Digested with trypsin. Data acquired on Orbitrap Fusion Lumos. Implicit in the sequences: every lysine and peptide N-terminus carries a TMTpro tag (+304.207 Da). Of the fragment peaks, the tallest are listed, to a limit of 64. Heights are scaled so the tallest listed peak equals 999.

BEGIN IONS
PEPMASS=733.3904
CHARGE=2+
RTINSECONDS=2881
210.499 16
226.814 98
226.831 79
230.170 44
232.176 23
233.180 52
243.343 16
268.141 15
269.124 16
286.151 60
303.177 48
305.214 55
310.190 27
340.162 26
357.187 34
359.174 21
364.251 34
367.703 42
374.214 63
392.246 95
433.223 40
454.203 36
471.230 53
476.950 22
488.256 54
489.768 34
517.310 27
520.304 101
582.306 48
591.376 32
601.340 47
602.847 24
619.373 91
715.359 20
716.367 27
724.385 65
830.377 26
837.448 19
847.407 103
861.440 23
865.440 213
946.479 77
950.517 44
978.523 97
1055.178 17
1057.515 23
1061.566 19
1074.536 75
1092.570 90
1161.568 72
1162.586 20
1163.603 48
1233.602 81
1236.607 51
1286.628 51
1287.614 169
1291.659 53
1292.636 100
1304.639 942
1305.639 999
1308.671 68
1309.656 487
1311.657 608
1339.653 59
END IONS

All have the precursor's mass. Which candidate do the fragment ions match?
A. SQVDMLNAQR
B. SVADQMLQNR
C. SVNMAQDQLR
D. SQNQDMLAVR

A = SQVDMLNAQR.

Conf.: secure
Ions assigned: 865.440 -> b(5), 847.407 -> y(7), 520.304 -> b(2), 978.523 -> b(6), 392.246 -> b(1), 619.373 -> b(3), 1092.570 -> b(7), 946.479 -> y(8), 1074.536 -> y(9), 724.385 -> p-H2O^2+, 374.214 -> y(3), 286.151 -> y(2)-NH3, 305.214 -> intact tag, 488.256 -> y(4), 471.230 -> y(4)-NH3, 1291.659 -> b(9), 1163.603 -> b(8), 303.177 -> y(2), 601.340 -> y(5), 364.251 -> a(1), 357.187 -> y(3)-NH3, 591.376 -> a(3), 830.377 -> y(7)-NH3, 1057.515 -> y(9)-NH3, 359.174 -> MLN internal, 715.359 -> y(6)-NH3, 837.448 -> a(5)